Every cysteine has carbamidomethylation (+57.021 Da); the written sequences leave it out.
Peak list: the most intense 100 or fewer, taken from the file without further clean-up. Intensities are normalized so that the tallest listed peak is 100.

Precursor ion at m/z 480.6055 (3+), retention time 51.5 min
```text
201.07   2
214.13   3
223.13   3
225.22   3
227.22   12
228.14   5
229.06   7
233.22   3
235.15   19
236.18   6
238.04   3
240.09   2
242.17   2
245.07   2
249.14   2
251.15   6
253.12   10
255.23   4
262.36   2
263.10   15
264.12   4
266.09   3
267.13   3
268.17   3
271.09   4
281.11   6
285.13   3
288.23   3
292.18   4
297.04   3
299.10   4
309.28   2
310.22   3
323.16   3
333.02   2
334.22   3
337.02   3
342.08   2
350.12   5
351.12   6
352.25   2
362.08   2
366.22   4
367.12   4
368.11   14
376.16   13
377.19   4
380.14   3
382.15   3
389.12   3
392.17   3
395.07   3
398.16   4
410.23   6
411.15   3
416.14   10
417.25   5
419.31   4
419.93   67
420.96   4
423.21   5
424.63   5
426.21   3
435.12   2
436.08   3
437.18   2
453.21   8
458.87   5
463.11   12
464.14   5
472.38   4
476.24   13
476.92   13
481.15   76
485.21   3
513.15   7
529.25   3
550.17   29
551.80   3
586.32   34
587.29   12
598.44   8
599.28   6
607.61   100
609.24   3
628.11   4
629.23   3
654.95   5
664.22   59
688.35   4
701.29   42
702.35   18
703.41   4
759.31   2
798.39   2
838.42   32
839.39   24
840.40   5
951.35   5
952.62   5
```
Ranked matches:
* LLDFLHDGIQIR: firm
PTMs: none; Error: +1.0 ppm; Explained intensity: 48%; Backbone bonds with an ion: 10 of 11; From protein: Polyketide synthase PksL (pksL, Q05470); Species: Bacillus subtilis; Residues whose order the peaks leave open: I11-R12
Ion assignments: 227.22 is b2, 288.23 is y2, 416.14 is y3, 419.93 is y7^2, 476.24 is y8^2, 529.25 is y4, 550.17 is y9^2, 586.32 is y5, 587.29 is y5 M+1, 598.44 is y10-H2O^2, 607.61 is y10^2, 664.22 is y11^2, 701.29 is y6, 702.35 is y6 M+1, 838.42 is y7

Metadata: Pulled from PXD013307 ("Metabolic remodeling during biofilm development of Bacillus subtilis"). The specimen is from Bacillus subtilis subsp. subtilis NCIB 3610 = ATCC 6051 = DSM 10. Recorded for this sample: strain: NCIB 3610; material: pellicle biofilm cells; time: 28 h. enzyme=trypsin. Frag. method: HCD. Expect fragment mass errors of up to 0.5 m/z.